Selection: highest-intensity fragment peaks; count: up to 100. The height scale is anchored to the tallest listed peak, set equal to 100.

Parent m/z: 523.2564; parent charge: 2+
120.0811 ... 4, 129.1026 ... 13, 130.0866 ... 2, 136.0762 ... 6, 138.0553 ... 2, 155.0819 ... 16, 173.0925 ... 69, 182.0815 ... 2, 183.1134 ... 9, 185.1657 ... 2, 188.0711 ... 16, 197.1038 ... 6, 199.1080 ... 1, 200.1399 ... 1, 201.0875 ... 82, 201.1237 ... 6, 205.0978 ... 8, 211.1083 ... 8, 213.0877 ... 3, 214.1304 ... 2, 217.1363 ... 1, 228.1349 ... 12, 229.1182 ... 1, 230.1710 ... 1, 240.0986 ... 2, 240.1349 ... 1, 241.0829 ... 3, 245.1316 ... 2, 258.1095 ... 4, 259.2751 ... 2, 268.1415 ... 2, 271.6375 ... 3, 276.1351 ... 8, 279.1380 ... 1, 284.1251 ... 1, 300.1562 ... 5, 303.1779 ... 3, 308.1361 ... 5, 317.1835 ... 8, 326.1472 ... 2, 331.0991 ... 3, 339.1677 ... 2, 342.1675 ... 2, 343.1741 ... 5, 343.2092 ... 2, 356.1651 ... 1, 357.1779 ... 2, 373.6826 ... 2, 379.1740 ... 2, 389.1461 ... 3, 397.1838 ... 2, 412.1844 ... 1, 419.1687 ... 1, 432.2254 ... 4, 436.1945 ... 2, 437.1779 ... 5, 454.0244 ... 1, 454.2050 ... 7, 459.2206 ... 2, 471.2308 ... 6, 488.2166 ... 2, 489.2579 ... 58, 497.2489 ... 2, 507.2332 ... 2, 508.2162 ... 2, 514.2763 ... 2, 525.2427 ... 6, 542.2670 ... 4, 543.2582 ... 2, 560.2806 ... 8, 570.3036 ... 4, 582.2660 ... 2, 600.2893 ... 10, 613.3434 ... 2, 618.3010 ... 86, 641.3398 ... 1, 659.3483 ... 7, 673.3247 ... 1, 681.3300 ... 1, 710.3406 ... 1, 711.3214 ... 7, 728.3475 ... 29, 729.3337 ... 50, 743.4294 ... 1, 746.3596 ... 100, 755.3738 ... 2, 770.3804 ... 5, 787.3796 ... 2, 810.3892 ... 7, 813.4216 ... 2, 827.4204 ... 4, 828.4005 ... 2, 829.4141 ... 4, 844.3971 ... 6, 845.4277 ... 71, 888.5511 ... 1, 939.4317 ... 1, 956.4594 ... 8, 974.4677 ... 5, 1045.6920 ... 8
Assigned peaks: y1 205.0978, y2 276.1351, y4 489.2579, y4²⁺ 245.1316, y5 618.3010, y6 746.3596, y6²⁺ 373.6826, y7 845.4277, y8 974.4677, b2 201.0875, b3 300.1562, b7 770.3804, y5-H2O 600.2893, y6-H2O 728.3475, y6-NH3 729.3337, y7-H2O 827.4204, y7-NH3 828.4005, y8-H2O 956.4594, a2 173.0925, int VQ-CO 200.1399, int EV-CO 201.1237, int EV-H2O 211.1083, int GR 214.1304, int VQ 228.1349, int EV 229.1182, int QE-H2O 240.0986, int QE 258.1095, int EVQ-H2O 339.1677, int EGR 343.1741, int EVQ 357.1779, int QEGR 471.2308
ID: AEVQEGRAW
Posterior probability: 99%
Modifications: none
Molecular formula: C45H68N14O15
Mass error: -0.6 ppm
Explained intensity: 73%
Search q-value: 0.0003
Protein: Retinoic acid receptor responder protein 1 (RARRES1, P49788)
Residues: 84-92
Observed mass: 1044.498 Da

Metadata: The sample under study is from Homo sapiens. Experimental condition: material: lung tumor tissue; clinical group: non-small cell lung carcinoma; extract: MHC class I immunoprecipitation (W6/32), eluted peptides. Digestion: none; peptides measured without protease treatment. Which instrument? orbitrap.